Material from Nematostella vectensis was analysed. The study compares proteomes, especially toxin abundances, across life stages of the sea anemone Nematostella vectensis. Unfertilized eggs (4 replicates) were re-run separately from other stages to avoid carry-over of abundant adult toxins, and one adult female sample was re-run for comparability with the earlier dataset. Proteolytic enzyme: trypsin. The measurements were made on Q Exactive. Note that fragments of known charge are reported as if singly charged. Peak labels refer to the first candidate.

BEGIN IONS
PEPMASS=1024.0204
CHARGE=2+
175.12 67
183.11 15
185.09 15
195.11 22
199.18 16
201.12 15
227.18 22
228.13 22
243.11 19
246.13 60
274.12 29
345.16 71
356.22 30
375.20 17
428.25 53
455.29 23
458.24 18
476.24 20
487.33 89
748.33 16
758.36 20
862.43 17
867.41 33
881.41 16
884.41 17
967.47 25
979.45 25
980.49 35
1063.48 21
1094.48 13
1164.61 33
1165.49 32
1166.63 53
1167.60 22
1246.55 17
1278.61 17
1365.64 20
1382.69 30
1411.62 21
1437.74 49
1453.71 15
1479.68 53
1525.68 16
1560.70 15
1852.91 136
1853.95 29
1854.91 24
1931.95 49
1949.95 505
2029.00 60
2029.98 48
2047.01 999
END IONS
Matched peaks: 175.12 = y1, 195.11 = b2, 428.25 = internal-DALK, 487.33 = y4, 881.41 = b9, 1166.63 = y11, 1382.69 = y13, 1453.71 = y14, 1560.70 = b16, 1852.91 = y18, 1854.91 = b19-H2O, 1931.95 = y19-H2O, 1949.95 = y19, 2047.01 = parent
Call: PPPSNTATDTSSAFADALKR
Probability: 0.65
Alternatives: anything else, probability 0.35
Observed mass: 2046.026 Da